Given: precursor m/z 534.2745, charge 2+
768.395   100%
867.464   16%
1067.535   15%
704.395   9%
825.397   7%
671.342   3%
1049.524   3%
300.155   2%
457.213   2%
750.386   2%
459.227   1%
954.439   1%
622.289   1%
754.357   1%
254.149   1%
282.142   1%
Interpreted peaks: 457.213 [y3 +M[+15.9949]YK], 671.342 [y4 +K[+86.0368]], 768.395 [y5 +P], 867.464 [y6 +V], 300.155 [b3 +EAV], 704.395 [y5-CH4SO], 282.142 [b3-H2O], 1067.535 [parent], 459.227 [internal PK[+86.0368]M[+15.9949]], 622.289 [internal PK[+86.0368]M[+15.9949]Y]
Candidate: EAVPK[+86.0368]M[+15.9949]YK
Chance of being right: 90%
Modified residues: hydroxyisobutyrylation on K5 and oxidation on M6
Theoretical neutral mass: 1066.5369 Da
Mass error: -2.3 ppm
Share of listed intensity explained: 91%
Backbone bonds with an ion: 4 of 7
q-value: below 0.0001
Taxon: Mus musculus

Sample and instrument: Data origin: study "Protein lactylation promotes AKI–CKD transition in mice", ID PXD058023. Sample organism: Mus musculus. Conditions of this sample: material: kidney. Protein digestion was performed with trypsin. Instrument | timsTOF Pro. Multiply charged fragments may be listed at their singly charged m/z, since the data were charge-deconvoluted.